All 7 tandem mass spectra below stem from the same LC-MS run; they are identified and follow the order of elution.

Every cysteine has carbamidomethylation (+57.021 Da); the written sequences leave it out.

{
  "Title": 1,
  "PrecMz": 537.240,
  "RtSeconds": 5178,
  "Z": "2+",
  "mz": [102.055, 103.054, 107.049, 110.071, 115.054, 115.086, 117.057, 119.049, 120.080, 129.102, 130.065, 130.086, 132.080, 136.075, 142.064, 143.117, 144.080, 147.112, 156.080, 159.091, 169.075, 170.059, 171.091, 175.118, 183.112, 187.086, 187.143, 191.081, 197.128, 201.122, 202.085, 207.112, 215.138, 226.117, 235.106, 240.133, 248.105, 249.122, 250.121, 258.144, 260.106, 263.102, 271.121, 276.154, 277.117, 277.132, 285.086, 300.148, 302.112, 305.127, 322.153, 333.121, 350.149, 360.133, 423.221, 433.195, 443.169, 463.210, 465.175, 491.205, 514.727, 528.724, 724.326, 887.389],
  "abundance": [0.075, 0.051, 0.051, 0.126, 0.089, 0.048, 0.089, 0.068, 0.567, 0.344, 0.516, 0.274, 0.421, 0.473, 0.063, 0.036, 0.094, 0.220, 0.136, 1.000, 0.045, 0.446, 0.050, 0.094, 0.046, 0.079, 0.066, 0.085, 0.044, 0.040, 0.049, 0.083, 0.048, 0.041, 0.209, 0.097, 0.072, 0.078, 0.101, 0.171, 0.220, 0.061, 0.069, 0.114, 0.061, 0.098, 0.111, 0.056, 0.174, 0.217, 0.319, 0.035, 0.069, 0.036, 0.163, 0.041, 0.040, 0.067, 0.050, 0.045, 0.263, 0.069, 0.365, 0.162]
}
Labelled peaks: {"147.11": "y1 +K", "276.15": "y2 +E", "423.22": "y3 +F", "724.33": "y5 +WD", "887.39": "y6 +Y", "350.15": "b2 +WY", "129.10": "y1-H2O", "130.09": "y1-NH3", "258.14": "y2-H2O", "322.15": "a2", "528.72": "parent-NH3^2+", "235.11": "internal DF-CO", "249.12": "internal FE-CO", "263.10": "internal DF", "277.12": "internal FE", "302.11": "internal WD", "465.18": "internal YWD", "102.06": "imm. E", "120.08": "imm. F", "136.08": "imm. Y", "159.09": "imm. W"}
Sequence: WYWDFEK (firm, 99%)

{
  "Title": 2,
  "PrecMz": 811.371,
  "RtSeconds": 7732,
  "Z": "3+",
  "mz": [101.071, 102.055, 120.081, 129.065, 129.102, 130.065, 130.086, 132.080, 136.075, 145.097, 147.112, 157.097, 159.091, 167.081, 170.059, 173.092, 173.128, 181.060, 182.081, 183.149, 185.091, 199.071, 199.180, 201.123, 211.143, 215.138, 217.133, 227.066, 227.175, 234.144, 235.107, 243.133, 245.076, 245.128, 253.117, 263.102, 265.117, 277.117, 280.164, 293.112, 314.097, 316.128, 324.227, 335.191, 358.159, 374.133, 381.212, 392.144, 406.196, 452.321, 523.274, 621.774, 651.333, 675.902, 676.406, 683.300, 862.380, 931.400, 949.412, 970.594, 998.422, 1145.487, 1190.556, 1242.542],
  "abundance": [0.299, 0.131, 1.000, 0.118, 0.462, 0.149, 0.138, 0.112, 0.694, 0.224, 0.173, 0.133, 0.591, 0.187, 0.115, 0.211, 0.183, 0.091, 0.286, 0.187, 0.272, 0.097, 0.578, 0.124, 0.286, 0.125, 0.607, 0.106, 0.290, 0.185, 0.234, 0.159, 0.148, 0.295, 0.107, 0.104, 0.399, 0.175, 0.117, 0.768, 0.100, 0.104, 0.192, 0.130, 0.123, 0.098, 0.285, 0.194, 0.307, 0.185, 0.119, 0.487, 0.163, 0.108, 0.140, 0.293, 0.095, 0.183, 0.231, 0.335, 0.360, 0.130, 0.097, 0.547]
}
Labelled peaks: {"147.11": "y1 +K", "234.14": "y2 +S", "335.19": "y3 +T", "523.27": "y5 +ST", "683.30": "y6 +C", "998.42": "y8 +WE", "1145.49": "y9 +F", "1242.54": "y10 +P", "621.77": "y10^2+", "227.18": "b2 +LL", "862.38": "b7", "949.41": "b8 +S", "1190.56": "b10 +LQ", "129.10": "y1-H2O", "130.09": "y1-NH3", "931.40": "b8-H2O", "199.18": "a2", "358.16": "internal LED", "374.13": "internal EDF-H2O", "392.14": "internal EDF", "101.07": "imm. Q", "102.06": "imm. E", "120.08": "imm. F", "159.09": "imm. W"}
Sequence: LLEDFEDSLQPFWECSTTSK (firm, 99%)

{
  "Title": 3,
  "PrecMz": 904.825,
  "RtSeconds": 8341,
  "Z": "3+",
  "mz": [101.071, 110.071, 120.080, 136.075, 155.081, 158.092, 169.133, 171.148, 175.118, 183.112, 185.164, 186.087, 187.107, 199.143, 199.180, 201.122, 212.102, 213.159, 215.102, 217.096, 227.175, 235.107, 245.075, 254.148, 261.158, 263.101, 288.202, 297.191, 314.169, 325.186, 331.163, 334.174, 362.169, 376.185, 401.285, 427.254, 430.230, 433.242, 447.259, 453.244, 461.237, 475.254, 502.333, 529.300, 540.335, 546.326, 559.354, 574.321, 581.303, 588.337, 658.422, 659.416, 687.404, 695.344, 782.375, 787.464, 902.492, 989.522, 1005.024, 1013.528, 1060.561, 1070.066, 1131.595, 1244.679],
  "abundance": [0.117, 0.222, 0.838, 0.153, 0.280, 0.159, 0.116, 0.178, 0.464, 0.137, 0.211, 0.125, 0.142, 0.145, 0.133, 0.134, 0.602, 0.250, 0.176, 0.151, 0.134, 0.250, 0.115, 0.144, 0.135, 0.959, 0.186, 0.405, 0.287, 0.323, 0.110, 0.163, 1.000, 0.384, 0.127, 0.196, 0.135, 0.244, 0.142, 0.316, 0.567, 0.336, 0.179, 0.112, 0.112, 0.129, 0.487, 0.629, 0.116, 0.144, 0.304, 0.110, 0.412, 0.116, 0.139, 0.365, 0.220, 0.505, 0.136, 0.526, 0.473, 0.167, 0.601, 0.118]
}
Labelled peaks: {"175.12": "y1 +R", "288.20": "y2 +L", "401.29": "y3 +I", "502.33": "y4 +T", "559.35": "y5 +G", "658.42": "y6 +V", "787.46": "y7 +E", "902.49": "y8 +D", "989.52": "y9 +S", "1060.56": "y10 +A", "1131.60": "y11 +A", "1244.68": "y12 +L", "1013.53": "y21^2+", "1070.07": "y22^2+ +L", "263.10": "b2 +FD", "362.17": "b3 +V", "461.24": "b4 +V", "574.32": "b5 +I", "687.40": "b6 +L", "158.09": "y1-NH3", "235.11": "a2", "334.17": "a3", "433.24": "a4", "546.33": "a5", "155.08": "internal PG", "171.15": "internal VV-CO", "183.11": "internal SL-H2O", "185.16": "internal VI-CO", "186.09": "internal QG", "187.11": "internal DV-CO", "199.14": "internal VV", "199.18": "internal IL-CO", "201.12": "internal SL", "212.10": "internal PGG", "213.16": "internal VI", "215.10": "internal DV", "227.18": "internal IL", "245.08": "internal DE", "314.17": "internal DVV", "325.19": "internal LPGG", "427.25": "internal DVVI", "453.24": "internal PGGLQ", "101.07": "imm. Q", "120.08": "imm. F"}
Sequence: FDVVILPGGLQGANSLAASDEVGTILR (firm, 99%)

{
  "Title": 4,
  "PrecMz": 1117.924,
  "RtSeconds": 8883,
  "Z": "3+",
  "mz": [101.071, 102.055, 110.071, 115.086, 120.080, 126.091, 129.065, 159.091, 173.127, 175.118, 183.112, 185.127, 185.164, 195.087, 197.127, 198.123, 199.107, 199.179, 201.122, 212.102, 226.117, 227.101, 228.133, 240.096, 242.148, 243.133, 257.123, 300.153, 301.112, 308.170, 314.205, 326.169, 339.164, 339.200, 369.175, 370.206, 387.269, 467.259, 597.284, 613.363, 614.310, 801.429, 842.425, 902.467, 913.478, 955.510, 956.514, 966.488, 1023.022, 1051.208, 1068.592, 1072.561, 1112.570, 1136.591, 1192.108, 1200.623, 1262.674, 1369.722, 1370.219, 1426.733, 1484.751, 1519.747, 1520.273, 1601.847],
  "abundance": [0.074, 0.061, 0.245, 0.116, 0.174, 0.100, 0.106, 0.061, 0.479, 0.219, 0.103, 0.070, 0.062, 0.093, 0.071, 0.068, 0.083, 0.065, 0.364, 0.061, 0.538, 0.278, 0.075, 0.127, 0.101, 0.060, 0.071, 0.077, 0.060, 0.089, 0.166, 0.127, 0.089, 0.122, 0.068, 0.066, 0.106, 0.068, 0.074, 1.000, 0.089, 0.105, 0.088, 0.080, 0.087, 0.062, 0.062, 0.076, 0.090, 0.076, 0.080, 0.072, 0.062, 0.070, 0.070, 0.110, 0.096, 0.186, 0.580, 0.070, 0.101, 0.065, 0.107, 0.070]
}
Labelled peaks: {"175.12": "y1 +R", "387.27": "y3 +VI", "613.36": "y5 +PE", "842.43": "y7 +ND", "955.51": "y8 +L", "1068.59": "y9 +L", "1262.67": "y11 +GH", "1601.85": "y14 +PEL", "801.43": "y14^2+", "966.49": "y17^2+ +ESN", "1023.02": "y18^2+ +I", "1072.56": "y19^2+ +V", "1136.59": "y20^2+ +Q", "1200.62": "y21^2+ +Q", "1369.72": "y24^2+ +PQI", "1426.73": "y25^2+ +N", "1051.21": "y28^3+ +IAD", "201.12": "b2 +SL", "314.21": "b3 +I", "614.31": "b6 +ADN", "1192.11": "y21-NH3^2+", "183.11": "b2-H2O", "597.28": "b6-NH3", "173.13": "a2", "185.13": "internal IA", "195.09": "internal GH", "198.12": "internal PQ-CO", "199.11": "internal PE-CO", "212.10": "internal NP", "226.12": "internal PQ", "227.10": "internal PE", "228.13": "internal QV", "242.15": "internal QI", "243.13": "internal IE", "257.12": "internal QQ", "300.15": "internal IAD", "301.11": "internal ADN", "308.17": "internal LGH", "326.17": "internal PEV", "339.20": "internal PQI", "370.21": "internal QIQ", "467.26": "internal PQIQ", "101.07": "imm. Q", "102.06": "imm. E", "110.07": "imm. H", "956.51": "y8 M+1", "1370.22": "y24^2+ M+1"}
Sequence: SLIADNPQIQQVIESNPELGHLLNDPEVIR (firm, 99%)

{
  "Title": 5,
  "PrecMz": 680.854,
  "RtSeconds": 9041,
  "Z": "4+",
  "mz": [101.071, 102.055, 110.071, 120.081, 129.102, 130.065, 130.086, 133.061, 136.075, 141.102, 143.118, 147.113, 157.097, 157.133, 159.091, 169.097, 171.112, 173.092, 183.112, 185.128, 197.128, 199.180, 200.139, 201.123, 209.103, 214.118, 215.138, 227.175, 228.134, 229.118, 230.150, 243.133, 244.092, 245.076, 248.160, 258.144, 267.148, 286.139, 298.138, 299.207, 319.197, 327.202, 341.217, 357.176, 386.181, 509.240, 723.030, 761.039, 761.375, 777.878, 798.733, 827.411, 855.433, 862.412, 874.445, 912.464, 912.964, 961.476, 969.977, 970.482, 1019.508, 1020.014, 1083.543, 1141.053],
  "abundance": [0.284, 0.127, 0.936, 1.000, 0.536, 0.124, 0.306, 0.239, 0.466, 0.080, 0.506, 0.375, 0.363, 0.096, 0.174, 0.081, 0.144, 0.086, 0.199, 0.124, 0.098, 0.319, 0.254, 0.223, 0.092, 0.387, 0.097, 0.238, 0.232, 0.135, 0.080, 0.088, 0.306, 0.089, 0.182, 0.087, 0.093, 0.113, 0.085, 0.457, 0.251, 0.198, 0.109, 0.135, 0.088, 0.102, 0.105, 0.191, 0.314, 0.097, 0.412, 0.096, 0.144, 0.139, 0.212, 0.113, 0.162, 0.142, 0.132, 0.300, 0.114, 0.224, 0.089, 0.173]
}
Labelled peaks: {"147.11": "y1 +K", "248.16": "y2 +T", "319.20": "y3 +A", "862.41": "y8", "961.48": "y9 +V", "777.88": "y14^2+", "827.41": "y15^2+ +V", "912.46": "y17^2+ +GI", "969.98": "y18^2+ +D", "1019.51": "y19^2+ +V", "1083.54": "y20^2+ +Q", "1141.05": "y21^2+ +D", "761.04": "y21^3+", "798.73": "y22^3+ +I", "855.43": "y24^3+ +GI", "874.45": "y25^3+ +G", "157.10": "b2 +VG", "214.12": "b3 +G", "327.20": "b4 +I", "130.09": "y1-NH3", "230.15": "y2-H2O", "129.10": "a2", "299.21": "a4", "143.12": "internal GI-CO", "157.13": "internal AI-CO", "171.11": "internal GI", "173.09": "internal AT", "185.13": "internal AI", "199.18": "internal II-CO", "200.14": "internal QV-CO", "201.12": "internal ID-CO", "209.10": "internal HA", "227.18": "internal II", "228.13": "internal QV", "229.12": "internal ID", "244.09": "internal DQ", "245.08": "internal DE", "286.14": "internal DGI", "341.22": "internal GGII", "357.18": "internal IDQ", "386.18": "internal HFT", "101.07": "imm. Q", "102.06": "imm. E", "110.07": "imm. H", "120.08": "imm. F", "761.38": "y21^3+ M+1", "912.96": "y17^2+ M+1", "970.48": "y18^2+ M+1", "1020.01": "y19^2+ M+1"}
Sequence: VGGIIDQVDGIVHFTHAVDEDAIATK (firm, 99%)

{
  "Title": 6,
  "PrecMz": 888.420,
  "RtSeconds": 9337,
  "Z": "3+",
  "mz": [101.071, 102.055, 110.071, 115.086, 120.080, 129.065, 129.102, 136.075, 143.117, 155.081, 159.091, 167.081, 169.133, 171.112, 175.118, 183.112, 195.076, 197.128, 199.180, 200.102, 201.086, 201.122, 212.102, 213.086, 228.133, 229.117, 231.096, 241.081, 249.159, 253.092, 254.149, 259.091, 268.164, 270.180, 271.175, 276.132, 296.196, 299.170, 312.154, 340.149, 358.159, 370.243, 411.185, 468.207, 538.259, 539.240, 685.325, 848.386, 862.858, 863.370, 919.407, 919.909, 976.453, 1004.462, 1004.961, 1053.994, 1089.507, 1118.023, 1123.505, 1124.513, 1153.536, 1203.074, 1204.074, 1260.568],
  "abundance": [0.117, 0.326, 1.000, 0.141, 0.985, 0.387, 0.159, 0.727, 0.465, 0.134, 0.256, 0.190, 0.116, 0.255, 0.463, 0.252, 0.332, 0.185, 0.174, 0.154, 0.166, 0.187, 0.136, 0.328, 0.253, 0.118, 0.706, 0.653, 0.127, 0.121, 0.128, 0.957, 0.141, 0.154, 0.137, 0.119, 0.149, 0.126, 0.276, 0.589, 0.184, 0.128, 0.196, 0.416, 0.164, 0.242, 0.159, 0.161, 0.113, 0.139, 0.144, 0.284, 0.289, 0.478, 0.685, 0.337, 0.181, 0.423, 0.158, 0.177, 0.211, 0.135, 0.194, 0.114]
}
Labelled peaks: {"175.12": "y1 +R", "538.26": "y4 +FTD", "685.33": "y5 +F", "848.39": "y6 +Y", "976.45": "y7 +Q", "1123.51": "y8 +F", "1260.57": "y9 +H", "862.86": "y13^2+", "919.41": "y14^2+ +L", "1004.46": "y16^2+ +GL", "1053.99": "y17^2+ +V", "1089.51": "y18^2+ +A", "1118.02": "y19^2+ +G", "1153.54": "y20^2+ +A", "1203.07": "y21^2+ +V", "259.09": "b2 +EE", "358.16": "b3 +V", "241.08": "b2-H2O", "340.15": "b3-H2O", "411.19": "b4-H2O", "468.21": "b5-H2O", "539.24": "b6-H2O", "102.06": "a1", "231.10": "a2", "129.07": "internal AG", "143.12": "internal VA-CO", "171.11": "internal VA", "200.10": "internal AGA", "201.12": "internal EV-CO", "228.13": "internal VAG", "229.12": "internal EV", "253.09": "internal DH", "270.18": "internal VGL", "276.13": "internal FQ", "299.17": "internal VAGA", "101.07": "imm. Q", "110.07": "imm. H", "120.08": "imm. F", "136.08": "imm. Y", "919.91": "y14^2+ M+1", "1004.96": "y16^2+ M+1", "1124.51": "y8 M+1"}
Sequence: EEVAGAVGLLYDADHFQYFFTDR (firm, 99%)

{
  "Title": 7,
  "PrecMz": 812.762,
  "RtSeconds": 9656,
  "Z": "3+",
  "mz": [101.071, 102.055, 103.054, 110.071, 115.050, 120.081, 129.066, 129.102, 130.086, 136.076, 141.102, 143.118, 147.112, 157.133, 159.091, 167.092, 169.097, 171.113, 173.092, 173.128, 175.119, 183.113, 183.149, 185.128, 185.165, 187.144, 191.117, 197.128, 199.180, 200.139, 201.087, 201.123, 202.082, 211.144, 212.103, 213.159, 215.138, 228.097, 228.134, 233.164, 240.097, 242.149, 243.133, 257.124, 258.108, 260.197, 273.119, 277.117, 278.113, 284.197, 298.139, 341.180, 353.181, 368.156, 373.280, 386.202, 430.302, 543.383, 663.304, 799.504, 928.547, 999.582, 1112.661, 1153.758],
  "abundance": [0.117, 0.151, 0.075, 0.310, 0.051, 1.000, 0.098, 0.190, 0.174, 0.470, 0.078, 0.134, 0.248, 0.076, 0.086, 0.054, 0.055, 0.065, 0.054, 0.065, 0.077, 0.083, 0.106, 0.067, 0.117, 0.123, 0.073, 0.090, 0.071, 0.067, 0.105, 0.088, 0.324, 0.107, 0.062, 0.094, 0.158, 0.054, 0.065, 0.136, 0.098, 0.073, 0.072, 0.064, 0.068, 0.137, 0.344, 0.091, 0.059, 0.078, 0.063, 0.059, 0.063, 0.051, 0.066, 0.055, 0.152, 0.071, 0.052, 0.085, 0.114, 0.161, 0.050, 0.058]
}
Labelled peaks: {"147.11": "y1 +K", "260.20": "y2 +I", "373.28": "y3 +L", "187.14": "y3^2+", "430.30": "y4 +G", "543.38": "y5 +L", "799.50": "y7 +QQ", "928.55": "y8 +E", "999.58": "y9 +A", "1112.66": "y10 +I", "202.08": "b2 +SN", "273.12": "b3 +A", "386.20": "b4 +L", "663.30": "b6 +YN", "129.10": "y1-H2O", "130.09": "y1-NH3", "143.12": "internal LG-CO", "157.13": "internal AL-CO", "171.11": "internal LG", "173.09": "internal AE-CO", "173.13": "internal LS-CO", "183.11": "internal LS-H2O", "185.13": "internal AL", "200.14": "internal NL-CO", "201.09": "internal AE", "201.12": "internal LS", "215.14": "internal EI-CO", "228.13": "internal NL", "240.10": "internal EQ-H2O", "242.15": "internal QL", "243.13": "internal EI", "257.12": "internal QQ", "258.11": "internal EQ", "277.12": "internal FE", "278.11": "internal YN", "284.20": "internal LGL", "101.07": "imm. Q", "102.06": "imm. E", "120.08": "imm. F", "136.08": "imm. Y"}
Sequence: SNALYNLSNAFEIAEQQLGLIK (firm, 99%)

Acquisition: The sample derives from Brugia malayi. Sample conditions: material: microfilariae; time: microfilariae; treatment: PNGase F deglycosylation in 18O water; extract: total tryptic peptides (no enrichment). The peptides result from digestion with trypsin. Fragmentation by HCD; spectra measured on Q Exactive.